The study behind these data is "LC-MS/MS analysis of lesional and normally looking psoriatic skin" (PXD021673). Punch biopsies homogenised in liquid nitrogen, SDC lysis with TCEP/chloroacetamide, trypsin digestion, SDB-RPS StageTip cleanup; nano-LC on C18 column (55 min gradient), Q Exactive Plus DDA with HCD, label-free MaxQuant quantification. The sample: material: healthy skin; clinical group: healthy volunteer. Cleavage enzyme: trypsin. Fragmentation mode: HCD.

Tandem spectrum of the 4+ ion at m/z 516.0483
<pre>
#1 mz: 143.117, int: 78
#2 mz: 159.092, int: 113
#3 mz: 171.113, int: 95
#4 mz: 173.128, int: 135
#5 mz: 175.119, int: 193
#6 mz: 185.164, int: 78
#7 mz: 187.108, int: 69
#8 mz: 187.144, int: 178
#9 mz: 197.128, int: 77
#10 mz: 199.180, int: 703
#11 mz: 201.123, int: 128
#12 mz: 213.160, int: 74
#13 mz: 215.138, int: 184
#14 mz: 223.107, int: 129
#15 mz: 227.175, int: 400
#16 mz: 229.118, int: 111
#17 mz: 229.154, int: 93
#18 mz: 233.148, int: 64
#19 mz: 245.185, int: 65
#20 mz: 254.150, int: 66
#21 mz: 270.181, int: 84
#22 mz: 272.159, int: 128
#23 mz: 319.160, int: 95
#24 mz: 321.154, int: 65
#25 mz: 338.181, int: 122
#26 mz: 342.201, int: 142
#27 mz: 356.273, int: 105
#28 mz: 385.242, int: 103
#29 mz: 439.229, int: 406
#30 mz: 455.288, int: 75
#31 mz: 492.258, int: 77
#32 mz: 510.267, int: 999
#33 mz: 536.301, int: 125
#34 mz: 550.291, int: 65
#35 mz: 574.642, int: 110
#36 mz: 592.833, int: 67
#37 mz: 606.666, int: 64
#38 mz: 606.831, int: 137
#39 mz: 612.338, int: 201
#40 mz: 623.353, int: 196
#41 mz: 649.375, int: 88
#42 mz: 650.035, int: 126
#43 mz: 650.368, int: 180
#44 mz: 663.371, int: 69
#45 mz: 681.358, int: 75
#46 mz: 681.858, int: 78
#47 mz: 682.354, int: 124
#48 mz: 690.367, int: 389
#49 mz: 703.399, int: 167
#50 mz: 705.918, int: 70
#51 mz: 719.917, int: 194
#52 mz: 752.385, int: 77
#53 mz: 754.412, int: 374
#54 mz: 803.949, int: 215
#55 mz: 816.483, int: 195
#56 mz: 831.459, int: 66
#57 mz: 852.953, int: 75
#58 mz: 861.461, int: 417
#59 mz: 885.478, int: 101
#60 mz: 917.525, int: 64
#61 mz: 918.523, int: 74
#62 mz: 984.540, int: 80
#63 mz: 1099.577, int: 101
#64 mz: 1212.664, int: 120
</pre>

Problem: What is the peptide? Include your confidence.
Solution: ILLDVKTRLEQEIATYR - almost certain

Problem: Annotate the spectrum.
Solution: 175.12 y1, 199.18 a2, 201.12 int. LD-CO, 227.18 b2, 229.12 int. LD, 321.15 y2-NH3, 338.18 y2, 342.20 int. LLD, 439.23 y3, 455.29 b4, 492.26 y4-H2O, 510.27 y4, 536.30 y13+++, 574.64 y14+++, 612.34 y15+++, 623.35 y5, 650.04 y16+++, 650.37 y16+++ isotope, 681.36 y11-H2O++, 681.86 y11-NH3++, 682.35 y11-NH3++ isotope, 690.37 y11++, 719.92 b12++, 752.39 y6, 754.41 y12++, 803.95 y13++, 852.95 y14-NH3++, 861.46 y14++

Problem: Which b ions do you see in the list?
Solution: b2, b4 and b12.